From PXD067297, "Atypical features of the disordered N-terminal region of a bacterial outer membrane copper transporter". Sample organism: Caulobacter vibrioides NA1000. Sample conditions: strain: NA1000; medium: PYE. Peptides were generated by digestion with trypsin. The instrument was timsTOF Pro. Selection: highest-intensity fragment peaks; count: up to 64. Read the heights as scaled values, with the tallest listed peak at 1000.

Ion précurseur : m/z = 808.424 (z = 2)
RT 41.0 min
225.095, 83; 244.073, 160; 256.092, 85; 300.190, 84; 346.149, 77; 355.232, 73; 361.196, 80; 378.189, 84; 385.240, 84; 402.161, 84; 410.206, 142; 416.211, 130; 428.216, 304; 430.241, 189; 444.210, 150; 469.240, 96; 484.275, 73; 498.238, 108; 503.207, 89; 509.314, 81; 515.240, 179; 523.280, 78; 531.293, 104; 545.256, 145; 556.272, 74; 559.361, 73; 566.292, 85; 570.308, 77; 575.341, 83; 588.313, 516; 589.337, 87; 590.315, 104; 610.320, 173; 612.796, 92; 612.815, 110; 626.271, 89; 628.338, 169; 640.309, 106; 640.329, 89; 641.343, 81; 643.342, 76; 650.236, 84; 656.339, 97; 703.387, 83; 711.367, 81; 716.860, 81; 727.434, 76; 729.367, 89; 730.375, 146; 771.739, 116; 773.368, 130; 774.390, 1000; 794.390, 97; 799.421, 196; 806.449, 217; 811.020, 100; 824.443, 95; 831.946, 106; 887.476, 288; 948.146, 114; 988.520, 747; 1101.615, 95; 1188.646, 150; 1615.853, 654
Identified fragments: 410.206 -> b5-H2O+; 428.216 -> b5+; 430.241 -> y4+; 515.240 -> b6+; 531.293 -> y5+; 570.308 -> y6-H2O+; 588.313 -> y6+; 610.320 -> b7-H2O+; 628.338 -> b7+; 643.342 -> y12-H2O++; 711.367 -> b8-H2O+; 729.367 -> b8+; 774.390 -> y7+; 799.421 -> p-H2O++; 824.443 -> b9-H2O+; 887.476 -> y8+; 988.520 -> y9+; 1101.615 -> y10+; 1188.646 -> y11+; 1615.853 -> p+
Proposed peptide: LAGADSITIWGTGTPR
ID confidence: 0.99
Molecular formula: C71H114N20O23
Theoretical neutral mass: 1614.8366 Da
Explained intensity: 55%
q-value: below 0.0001
Source protein: GDP-L-fucose synthase (fcl, A0A0H3C5H3)
Species: Caulobacter vibrioides
Observed mass: 1614.833 Da
Stretches of unproven order: L1-D5, G13-R16